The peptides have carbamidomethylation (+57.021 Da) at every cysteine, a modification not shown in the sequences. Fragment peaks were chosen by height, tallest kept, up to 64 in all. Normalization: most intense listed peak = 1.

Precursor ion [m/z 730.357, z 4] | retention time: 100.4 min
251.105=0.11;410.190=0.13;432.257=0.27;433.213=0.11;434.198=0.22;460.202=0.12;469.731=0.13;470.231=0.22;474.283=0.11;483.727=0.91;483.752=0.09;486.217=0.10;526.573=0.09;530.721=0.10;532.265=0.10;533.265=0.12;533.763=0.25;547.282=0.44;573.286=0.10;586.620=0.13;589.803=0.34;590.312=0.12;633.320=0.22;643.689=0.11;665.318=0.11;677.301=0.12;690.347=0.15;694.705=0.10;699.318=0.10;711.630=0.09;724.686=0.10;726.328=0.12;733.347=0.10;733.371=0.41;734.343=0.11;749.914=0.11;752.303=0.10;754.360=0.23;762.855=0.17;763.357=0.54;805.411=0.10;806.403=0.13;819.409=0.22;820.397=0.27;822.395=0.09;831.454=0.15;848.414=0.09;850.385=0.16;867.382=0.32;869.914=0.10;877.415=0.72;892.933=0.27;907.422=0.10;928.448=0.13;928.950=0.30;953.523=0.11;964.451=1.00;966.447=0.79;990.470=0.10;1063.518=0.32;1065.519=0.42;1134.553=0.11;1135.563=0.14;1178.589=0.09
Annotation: y4 432.257, y5 547.282, y6 733.371, y7 820.397, y8 877.415, y9 964.451, y10 1063.518, y10++ 532.265, y11 1134.553, b6 665.318, b8 867.382, b8++ 434.198, b9 966.447, b9++ 483.727, b10 1065.519, b10++ 533.265, b11 1178.589, b11++ 589.803, b12++ 633.320, b14++ 734.343, b15++ 762.855, b16++ 819.409, b17++ 892.933, b18++ 928.448, y11 isotope 1135.563
Candidate: GHSHFVSDVVISSDGLFAVSGSWDGSLR (prob. 0.99)
Modified residues: none
Calculated mass: 2917.3995 Da
Explained intensity: 61%
Bond coverage: 17 of 27
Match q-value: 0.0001

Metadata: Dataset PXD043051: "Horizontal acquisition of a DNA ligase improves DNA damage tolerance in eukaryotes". Sample origin: Adineta vaga. Sample conditions: material: whole animal soluble protein extract. Cleaved with trypsin. Instrument: timsTOF Pro.